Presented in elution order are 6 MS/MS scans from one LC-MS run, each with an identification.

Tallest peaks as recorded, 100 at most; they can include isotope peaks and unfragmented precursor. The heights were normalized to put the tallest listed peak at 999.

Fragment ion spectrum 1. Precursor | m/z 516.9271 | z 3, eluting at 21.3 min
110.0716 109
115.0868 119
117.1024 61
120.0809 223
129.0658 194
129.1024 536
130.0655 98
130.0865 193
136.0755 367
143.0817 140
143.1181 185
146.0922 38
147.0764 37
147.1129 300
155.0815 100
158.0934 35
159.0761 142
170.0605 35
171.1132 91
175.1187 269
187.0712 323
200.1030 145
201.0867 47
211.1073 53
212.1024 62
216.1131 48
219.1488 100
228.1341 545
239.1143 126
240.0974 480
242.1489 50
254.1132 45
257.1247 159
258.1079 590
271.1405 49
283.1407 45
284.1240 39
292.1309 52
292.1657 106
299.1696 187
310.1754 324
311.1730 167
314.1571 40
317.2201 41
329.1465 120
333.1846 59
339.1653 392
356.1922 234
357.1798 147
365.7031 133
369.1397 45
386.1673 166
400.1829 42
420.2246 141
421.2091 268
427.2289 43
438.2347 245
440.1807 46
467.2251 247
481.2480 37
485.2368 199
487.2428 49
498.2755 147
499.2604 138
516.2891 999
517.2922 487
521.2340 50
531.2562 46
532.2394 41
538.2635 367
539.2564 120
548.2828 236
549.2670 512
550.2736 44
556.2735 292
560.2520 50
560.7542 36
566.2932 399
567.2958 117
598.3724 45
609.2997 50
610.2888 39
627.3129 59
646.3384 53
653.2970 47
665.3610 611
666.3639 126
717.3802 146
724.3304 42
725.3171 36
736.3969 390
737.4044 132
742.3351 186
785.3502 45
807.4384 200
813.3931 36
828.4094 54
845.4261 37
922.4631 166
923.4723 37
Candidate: EQVQAADAAVQQYK [very high]
Calculated mass: 1547.7580 Da
Species: Caulobacter vibrioides
Neutral mass: 1547.759 Da
Assignments: 115.0868 internal AA-28, 129.1024 y1-18, 130.0865 y1-17, 136.0755 imm Y, 143.0817 internal AA, 143.1181 internal AV-28, 147.0764 y2-17^2, 147.1129 y1, 159.0761 internal AD-28, 171.1132 internal AV, 187.0712 internal AD, 200.1030 internal QA, 211.1073 y3-17^2, 228.1341 internal QV, 240.0974 b2-18, 242.1489 internal AAV, 257.1247 internal QQ, 258.1079 b2, 271.1405 internal QAA, 292.1309 internal QY, 292.1657 y2-18, 299.1696 internal VQA, 310.1754 y2, 329.1465 internal AADA, 333.1846 y5^2, 339.1653 b3-18, 356.1922 internal QVQ, 357.1798 b3, 386.1673 internal QAAD, 420.2246 y3-18, 421.2091 y3-17, 427.2289 internal QVQA, 438.2347 y3, 467.2251 b4-18, 485.2368 b4, 538.2635 b5-18, 548.2828 y4-18, 549.2670 y4-17, 550.2736 y4-17+i, 556.2735 b5, 566.2932 y4, 567.2958 y4+i, 609.2997 b6-18, 610.2888 b6-17, 627.3129 b6, 646.3384 y12^2, 665.3610 y5, 666.3639 y5+i, 724.3304 b7-18, 725.3171 b7-17, 736.3969 y6, 737.4044 y6+i, 742.3351 b7, 807.4384 y7, 922.4631 y8, 923.4723 y8+i

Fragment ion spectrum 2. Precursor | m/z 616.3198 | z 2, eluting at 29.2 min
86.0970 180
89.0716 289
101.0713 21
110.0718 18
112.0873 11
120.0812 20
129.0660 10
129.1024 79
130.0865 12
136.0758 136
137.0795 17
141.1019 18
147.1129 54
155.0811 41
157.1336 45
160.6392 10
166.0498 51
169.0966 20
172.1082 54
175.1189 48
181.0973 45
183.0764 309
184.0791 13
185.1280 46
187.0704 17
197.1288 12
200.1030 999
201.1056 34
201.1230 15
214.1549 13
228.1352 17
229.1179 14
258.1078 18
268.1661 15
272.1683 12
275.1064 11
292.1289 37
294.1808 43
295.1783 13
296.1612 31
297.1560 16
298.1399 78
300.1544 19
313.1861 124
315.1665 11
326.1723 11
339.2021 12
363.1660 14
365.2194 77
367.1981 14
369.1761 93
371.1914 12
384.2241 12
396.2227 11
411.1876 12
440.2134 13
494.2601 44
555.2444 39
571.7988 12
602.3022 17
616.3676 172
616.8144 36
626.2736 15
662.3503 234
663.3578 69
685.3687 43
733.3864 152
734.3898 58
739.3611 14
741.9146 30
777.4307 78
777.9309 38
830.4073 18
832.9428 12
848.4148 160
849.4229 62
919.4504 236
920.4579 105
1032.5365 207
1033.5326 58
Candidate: AQIADAPAEAFK [very high]
Calculated mass: 1230.6245 Da
Species: Caulobacter vibrioides
Neutral mass: 1230.625 Da
Assignments: 86.0970 imm L/I, 101.0713 imm Q, 120.0812 imm F, 129.1024 y1-18, 130.0865 y1-17, 141.1019 internal AP-28, 147.1129 y1, 157.1336 internal IA-28, 169.0966 internal AP, 172.1082 a2, 183.0764 b2-17, 184.0791 b2-17+i, 185.1280 internal IA, 187.0704 internal AD, 200.1030 b2, 201.1056 b2+i, 258.1078 internal ADA, 294.1808 y2, 295.1783 b3-18, 296.1612 b3-17, 298.1399 internal PAE, 300.1544 internal IAD, 313.1861 b3, 365.2194 y3, 367.1981 y7^2, 369.1761 internal APAE, 371.1914 internal IADA, 384.2241 b4, 494.2601 y4, 571.7988 y11-18^2, 662.3503 y6, 663.3578 y6+i, 733.3864 y7, 734.3898 y7+i, 830.4073 y8-18, 848.4148 y8, 849.4229 y8+i, 919.4504 y9, 920.4579 y9+i, 1032.5365 y10, 1033.5326 y10+i

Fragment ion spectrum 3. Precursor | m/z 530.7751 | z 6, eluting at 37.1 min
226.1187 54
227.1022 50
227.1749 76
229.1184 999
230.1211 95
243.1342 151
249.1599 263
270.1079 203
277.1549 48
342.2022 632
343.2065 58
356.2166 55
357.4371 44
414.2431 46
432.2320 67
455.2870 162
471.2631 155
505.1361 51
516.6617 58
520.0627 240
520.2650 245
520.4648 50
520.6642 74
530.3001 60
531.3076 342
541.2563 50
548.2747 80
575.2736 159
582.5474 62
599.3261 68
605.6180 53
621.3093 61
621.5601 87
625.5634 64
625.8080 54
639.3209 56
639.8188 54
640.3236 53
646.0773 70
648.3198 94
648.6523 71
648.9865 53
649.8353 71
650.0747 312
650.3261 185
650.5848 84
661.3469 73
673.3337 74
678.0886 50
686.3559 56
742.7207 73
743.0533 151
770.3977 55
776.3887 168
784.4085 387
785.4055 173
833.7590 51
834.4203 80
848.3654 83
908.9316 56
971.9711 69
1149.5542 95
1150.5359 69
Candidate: VEILEPGDTGLIKGDHLDKPEFDKEQEK [high]
Calculated mass: 3178.6034 Da
Species: Caulobacter vibrioides
Neutral mass: 3178.607 Da
Assignments: 229.1184 b2, 230.1211 b2+i, 270.1079 internal PGD, 342.2022 b3, 343.2065 b3+i, 356.2166 internal EIL, 455.2870 b4, 548.2747 y13^3, 575.2736 y9^2, 605.6180 y15^3, 639.3209 y10^2, 639.8188 y10^2+i, 640.3236 y10^2+2i, 648.3198 y16^3, 648.6523 y16^3+i, 648.9865 y16^3+2i, 661.3469 y5, 742.7207 y19^3, 743.0533 y19^3+i, 776.3887 y6, 833.7590 y22^3, 971.9711 y16^2, 1149.5542 y9

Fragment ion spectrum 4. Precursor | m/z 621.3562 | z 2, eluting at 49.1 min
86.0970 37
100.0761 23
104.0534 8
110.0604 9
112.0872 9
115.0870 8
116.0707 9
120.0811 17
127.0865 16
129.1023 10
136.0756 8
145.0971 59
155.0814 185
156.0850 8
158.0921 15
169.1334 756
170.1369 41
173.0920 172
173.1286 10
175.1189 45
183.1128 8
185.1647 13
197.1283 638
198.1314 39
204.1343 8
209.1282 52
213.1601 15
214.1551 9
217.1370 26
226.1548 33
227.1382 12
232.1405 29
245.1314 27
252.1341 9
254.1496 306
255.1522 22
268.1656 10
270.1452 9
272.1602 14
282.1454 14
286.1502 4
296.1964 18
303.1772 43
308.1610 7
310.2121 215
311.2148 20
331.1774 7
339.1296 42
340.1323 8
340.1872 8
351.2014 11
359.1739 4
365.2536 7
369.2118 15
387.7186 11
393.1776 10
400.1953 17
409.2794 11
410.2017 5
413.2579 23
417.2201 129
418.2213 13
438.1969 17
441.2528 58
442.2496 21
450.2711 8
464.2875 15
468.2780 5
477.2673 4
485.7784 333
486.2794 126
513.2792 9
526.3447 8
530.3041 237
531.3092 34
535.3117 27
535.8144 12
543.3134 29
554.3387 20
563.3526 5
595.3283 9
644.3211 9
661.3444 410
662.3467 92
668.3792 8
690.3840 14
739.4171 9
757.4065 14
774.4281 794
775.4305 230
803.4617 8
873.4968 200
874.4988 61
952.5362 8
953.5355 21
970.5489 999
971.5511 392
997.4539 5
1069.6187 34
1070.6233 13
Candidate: ATVPVLMLNAGR [very high]
Calculated mass: 1240.6962 Da
Species: Caulobacter vibrioides
Neutral mass: 1240.698 Da
Assignments: 86.0970 imm L/I, 104.0534 imm M, 112.0872 imm R-17, 145.0971 a2, 155.0814 b2-18, 156.0850 b2-18+i, 158.0921 y1-17, 169.1334 internal VP-28, 170.1369 internal VP-28+i, 173.0920 b2, 175.1189 y1, 185.1647 internal VL-28, 197.1283 internal VP, 198.1314 internal VP+i, 213.1601 internal VL, 217.1370 internal LM-28, 232.1405 y2, 245.1314 internal LM, 254.1496 b3-18, 255.1522 b3-18+i, 272.1602 b3, 286.1502 y3-17, 296.1964 internal VPV, 303.1772 y3, 310.2121 internal PVL, 311.2148 internal PVL+i, 331.1774 y6^2, 351.2014 b4-18, 359.1739 internal MLN, 369.2118 b4, 387.7186 y7^2, 400.1953 y4-17, 409.2794 internal VPVL, 417.2201 y4, 418.2213 y4+i, 441.2528 internal PVLM, 450.2711 b5-18, 468.2780 b5, 477.2673 y9-17^2, 485.7784 y9^2, 486.2794 y9^2+i, 513.2792 y5-17, 530.3041 y5, 531.3092 y5+i, 535.3117 y10^2, 535.8144 y10^2+i, 554.3387 internal PVLML, 563.3526 b6-18, 644.3211 y6-17, 661.3444 y6, 662.3467 y6+i, 668.3792 internal PVLMLN, 757.4065 y7-17, 774.4281 y7, 775.4305 y7+i, 873.4968 y8, 874.4988 y8+i, 970.5489 y9, 971.5511 y9+i, 1069.6187 y10, 1070.6233 y10+i

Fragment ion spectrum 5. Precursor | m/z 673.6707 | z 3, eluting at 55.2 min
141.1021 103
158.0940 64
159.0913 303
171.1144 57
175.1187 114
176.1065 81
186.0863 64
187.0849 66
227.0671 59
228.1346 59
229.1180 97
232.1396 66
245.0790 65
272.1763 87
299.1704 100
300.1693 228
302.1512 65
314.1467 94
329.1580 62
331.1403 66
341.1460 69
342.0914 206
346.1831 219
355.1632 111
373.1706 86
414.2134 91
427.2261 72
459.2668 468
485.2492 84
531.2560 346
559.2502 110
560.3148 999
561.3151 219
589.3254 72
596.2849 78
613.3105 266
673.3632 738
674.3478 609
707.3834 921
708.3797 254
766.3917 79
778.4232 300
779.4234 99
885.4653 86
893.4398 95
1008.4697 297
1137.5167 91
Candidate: IWNAQLGVEDDAFTLNGR [very high]
Calculated mass: 2017.9858 Da
Species: Caulobacter vibrioides
Neutral mass: 2017.990 Da
Assignments: 158.0940 y1-17, 159.0913 imm W, 171.1144 internal LG, 175.1187 y1, 186.0863 internal NA, 227.0671 internal ED-18, 228.1346 internal LN, 229.1180 internal VE, 232.1396 y2, 245.0790 internal ED, 272.1763 a2, 299.1704 internal QLG, 300.1693 b2, 314.1467 internal NAQ, 329.1580 y3-17, 346.1831 y3, 414.2134 b3, 427.2261 internal NAQL, 459.2668 y4, 485.2492 b4, 560.3148 y5, 561.3151 y5+i, 596.2849 b5-17, 613.3105 b5, 707.3834 y6, 766.3917 b7-17, 778.4232 y7, 779.4234 y7+i, 893.4398 y8, 1008.4697 y9, 1137.5167 y10

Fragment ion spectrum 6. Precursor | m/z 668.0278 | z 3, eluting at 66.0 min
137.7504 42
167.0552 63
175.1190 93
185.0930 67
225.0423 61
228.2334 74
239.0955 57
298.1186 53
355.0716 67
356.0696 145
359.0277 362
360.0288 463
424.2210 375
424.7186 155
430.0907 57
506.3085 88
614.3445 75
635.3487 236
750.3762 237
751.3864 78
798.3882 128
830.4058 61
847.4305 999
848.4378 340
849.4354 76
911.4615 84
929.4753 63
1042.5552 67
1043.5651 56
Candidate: EWGTDKVILIPDEFLAR [high]
Calculated mass: 2001.0571 Da
Species: Caulobacter vibrioides
Neutral mass: 2001.062 Da
Assignments: 175.1190 y1, 298.1186 b2-18, 424.2210 y7^2, 424.7186 y7^2+i, 506.3085 y4, 635.3487 y5, 750.3762 y6, 751.3864 y6+i, 830.4058 y7-17, 847.4305 y7, 848.4378 y7+i, 849.4354 y7+2i, 911.4615 b8-18, 929.4753 b8, 1042.5552 b9, 1043.5651 b9+i

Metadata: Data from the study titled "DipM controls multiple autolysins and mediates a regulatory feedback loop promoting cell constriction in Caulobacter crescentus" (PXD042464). Sample from Caulobacter vibrioides. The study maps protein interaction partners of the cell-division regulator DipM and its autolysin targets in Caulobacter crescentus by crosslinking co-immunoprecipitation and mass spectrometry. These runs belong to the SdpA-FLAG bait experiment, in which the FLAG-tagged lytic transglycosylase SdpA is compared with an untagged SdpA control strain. Recorded for this sample: strain: NA1000 derivative; material: cells; extract: anti-FLAG co-immunoprecipitation after formaldehyde crosslinking. Peptides were produced with trypsin as the protease. Acquisition details: instrument Q Exactive Plus, fragmentation HCD.